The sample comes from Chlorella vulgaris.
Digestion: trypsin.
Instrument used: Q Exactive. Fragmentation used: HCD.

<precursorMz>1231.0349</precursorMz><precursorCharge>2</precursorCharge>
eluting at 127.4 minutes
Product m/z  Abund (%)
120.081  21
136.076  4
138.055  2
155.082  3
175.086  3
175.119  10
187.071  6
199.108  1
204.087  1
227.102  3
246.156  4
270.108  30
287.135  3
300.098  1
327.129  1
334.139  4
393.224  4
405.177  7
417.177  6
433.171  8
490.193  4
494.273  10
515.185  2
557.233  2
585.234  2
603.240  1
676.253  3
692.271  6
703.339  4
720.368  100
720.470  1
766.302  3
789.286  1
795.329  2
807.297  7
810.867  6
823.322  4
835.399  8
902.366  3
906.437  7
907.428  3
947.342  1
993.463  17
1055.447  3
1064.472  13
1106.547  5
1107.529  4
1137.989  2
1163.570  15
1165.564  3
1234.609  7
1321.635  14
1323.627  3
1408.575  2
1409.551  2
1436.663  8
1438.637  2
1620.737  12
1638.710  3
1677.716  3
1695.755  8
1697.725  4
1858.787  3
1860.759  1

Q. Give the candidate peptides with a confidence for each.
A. GEFPGDYGW[Oxidation]DSAGLSADPETFAR (fairly high, 90%)

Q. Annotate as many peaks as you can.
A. 120.081 = F immonium | 136.076 = Y immonium | 155.082 = int(PG) | 175.119 = y1 | 187.071 = b2 | 199.108 = int(PE-CO) | 227.102 = int(PE) | 246.156 = y2 | 270.108 = int(PGD) | 334.139 = b3 | 393.224 = y3 | 417.177 = int(FPGD) | 433.171 = int(PGDY) | 490.193 = int(PGDYG) | 494.273 = y4 | 585.234 = b6-H2O | 603.240 = b6 | 692.271 = int(PGDYGW[Oxidation]) | 703.339 = y6-NH3 | 720.368 = y6 | 766.302 = b7 | 795.329 = a8 | 810.867 = y15-H2O++ | 823.322 = b8 | 835.399 = y7 | 906.437 = y8 | 993.463 = y9 | 1064.472 = y20++ | 1106.547 = y10 | 1137.989 = y21++ | 1163.570 = y11 | 1234.609 = y12 | 1321.635 = y13 | 1436.663 = y14 | 1620.737 = y15-H2O | 1695.755 = y16

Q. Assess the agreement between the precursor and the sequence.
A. Using the theoretical m/z of 1231.0326, one obtains an error of +1.9 ppm.

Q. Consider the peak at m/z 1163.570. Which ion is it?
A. Identity of m/z 1163.570: y11 - the last 11 residues (GLSADPETFAR), charge 1+.